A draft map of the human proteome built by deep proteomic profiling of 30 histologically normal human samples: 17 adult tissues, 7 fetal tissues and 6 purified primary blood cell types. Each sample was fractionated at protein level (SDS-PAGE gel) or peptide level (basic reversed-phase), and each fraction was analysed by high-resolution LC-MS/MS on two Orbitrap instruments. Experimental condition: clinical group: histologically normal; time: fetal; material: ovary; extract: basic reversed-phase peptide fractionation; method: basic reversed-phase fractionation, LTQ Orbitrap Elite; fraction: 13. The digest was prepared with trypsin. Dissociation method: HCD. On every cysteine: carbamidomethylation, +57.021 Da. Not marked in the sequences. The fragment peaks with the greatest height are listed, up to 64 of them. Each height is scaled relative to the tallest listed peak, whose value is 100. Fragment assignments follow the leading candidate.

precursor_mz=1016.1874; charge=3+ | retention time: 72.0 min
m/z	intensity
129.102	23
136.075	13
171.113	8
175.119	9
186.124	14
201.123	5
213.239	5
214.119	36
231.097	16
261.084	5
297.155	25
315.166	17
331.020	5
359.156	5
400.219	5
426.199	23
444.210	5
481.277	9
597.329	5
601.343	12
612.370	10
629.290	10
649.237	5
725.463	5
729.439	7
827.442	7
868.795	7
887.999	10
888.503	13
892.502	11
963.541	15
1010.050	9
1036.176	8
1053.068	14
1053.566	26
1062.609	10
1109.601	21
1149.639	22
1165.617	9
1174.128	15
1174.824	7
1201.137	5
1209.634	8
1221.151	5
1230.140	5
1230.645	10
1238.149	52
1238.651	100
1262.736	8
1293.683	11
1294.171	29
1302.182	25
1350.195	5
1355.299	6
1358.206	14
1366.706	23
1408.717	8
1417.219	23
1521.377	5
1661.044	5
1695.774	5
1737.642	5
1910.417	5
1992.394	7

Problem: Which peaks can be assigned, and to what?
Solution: 175.119 (y_1); 601.343 (y_6); 729.439 (y_7); 892.502 (y_8); 963.541 (y_9); 1062.609 (y_10); 1149.639 (y_11); 1262.736 (y_12); 887.999 (y_16++); 1053.068 (y_19++); 1109.601 (y_20++); 1174.128 (y_21++); 1209.634 (y_22++); 1238.149 (y_23++); 1302.182 (y_24++); 1366.706 (y_25++); 1417.219 (y_26++); 214.119 (b_2); 315.166 (b_3); 444.210 (b_4); 629.290 (b_6); 1165.617 (y_21-NH3++); 1201.137 (y_22-NH3++); 1293.683 (y_24-NH3++); 1358.206 (y_25-NH3++); 1408.717 (y_26-NH3++); 297.155 (b_3-H2O); 426.199 (b_4-H2O); 186.124 (a_2); 171.113 (internal VA); 201.123 (internal VT); 231.097 (internal TE); 359.156 (internal TEQ); 136.075 (imm Y); 888.503 (y_16++ isotope); 1053.566 (y_19++ isotope); 1238.651 (y_23++ isotope)

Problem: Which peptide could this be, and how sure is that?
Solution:
1. (+43.01)-AVTEQGAELSNEERNLLSVAYKNVVGGR - 0.99

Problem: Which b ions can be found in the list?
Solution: b2, b3, b4 and b6.

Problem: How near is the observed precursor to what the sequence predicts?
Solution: Taking 1016.1899 as the calculated m/z, the error equals -2.5 ppm.

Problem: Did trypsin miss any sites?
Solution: Cleavage was missed after R14 and K22, for a total of 2.

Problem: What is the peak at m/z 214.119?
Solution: m/z 214.119 is due to b_2, that is, the first 2 residues (AV), charge 1+.